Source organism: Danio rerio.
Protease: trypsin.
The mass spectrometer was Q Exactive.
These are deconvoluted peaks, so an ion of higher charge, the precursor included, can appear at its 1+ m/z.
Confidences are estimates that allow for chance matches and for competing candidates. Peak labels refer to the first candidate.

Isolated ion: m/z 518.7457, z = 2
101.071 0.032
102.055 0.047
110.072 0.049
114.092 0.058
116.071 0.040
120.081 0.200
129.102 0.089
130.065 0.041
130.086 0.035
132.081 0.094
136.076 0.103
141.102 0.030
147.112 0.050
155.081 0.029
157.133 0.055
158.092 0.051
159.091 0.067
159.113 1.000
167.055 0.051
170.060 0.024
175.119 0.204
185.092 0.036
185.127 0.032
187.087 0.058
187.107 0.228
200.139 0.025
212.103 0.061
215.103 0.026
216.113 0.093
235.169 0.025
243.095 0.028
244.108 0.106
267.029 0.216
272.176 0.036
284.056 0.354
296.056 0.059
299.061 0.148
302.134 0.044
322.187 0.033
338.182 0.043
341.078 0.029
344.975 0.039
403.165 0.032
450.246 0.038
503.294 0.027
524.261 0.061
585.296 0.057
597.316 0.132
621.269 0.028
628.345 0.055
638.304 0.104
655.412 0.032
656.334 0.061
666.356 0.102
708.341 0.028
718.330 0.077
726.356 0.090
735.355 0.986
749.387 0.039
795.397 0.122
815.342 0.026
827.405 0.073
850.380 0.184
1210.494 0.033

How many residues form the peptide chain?
It has 8 residues.

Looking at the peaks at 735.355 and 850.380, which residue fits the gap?
Peak-to-peak difference 115.025; matches aspartate (D), residue mass 115.027.

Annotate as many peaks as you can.
imm(Y) 136.076, y1-NH3 158.092, imm(W) 159.091, a2 159.113, y1 175.119, b2 187.107, int(PN) 212.103, int(VD) 215.103, b3 302.134, y2 338.182, y3 524.261, y4 638.304, y5-NH3 718.330, y5 735.355, y6 850.380

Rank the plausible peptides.
SVDPNWYR
Reliability: 0.99